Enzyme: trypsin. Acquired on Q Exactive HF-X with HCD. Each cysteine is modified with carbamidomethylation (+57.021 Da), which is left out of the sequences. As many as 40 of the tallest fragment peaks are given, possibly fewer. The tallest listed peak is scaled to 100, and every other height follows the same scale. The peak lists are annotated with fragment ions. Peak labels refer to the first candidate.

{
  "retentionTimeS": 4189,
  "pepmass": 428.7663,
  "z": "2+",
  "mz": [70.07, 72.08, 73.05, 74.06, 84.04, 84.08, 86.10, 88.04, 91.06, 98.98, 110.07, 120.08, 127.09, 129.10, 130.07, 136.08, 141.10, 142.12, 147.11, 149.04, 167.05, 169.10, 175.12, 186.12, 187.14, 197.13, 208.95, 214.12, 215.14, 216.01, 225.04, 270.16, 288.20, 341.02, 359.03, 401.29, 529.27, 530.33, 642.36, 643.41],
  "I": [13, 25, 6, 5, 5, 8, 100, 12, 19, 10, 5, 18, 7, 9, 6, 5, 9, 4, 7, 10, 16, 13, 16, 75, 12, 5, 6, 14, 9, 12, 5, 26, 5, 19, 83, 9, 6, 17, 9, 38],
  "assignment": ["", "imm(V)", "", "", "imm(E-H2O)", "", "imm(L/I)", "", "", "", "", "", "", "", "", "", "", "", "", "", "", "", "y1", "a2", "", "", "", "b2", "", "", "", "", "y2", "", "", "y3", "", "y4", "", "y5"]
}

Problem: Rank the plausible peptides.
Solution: NVLELLR
How sure: very strong

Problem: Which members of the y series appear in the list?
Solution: y1, y2, y3, y4 and y5.

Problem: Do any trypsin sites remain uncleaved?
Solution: None.

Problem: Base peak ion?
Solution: m/z 86.10 is imm(L/I): the immonium ion of leucine or isoleucine.